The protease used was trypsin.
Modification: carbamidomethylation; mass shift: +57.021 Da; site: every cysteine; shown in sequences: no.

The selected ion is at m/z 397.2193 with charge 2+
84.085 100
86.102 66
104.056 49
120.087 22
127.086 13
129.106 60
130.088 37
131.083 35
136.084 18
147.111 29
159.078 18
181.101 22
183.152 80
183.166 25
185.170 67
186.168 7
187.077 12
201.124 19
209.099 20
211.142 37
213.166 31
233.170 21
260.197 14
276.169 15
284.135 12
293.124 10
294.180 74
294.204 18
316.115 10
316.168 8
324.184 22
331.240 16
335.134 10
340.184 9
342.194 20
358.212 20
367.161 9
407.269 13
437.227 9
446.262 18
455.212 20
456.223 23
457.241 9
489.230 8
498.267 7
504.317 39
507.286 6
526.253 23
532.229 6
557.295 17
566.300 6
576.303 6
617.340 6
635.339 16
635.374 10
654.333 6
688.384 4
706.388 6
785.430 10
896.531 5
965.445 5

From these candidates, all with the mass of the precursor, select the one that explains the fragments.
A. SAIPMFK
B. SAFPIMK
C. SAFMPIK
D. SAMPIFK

(D)

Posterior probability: 0.99
Identified fragments:
104.056 immonium M
130.088 y1-NH3+
131.083 a2+
147.111 y1+
159.078 b2+
276.169 y2-H2O+
294.180 y2+
358.212 int. PIF
407.269 y3+
504.317 y4+
706.388 y6+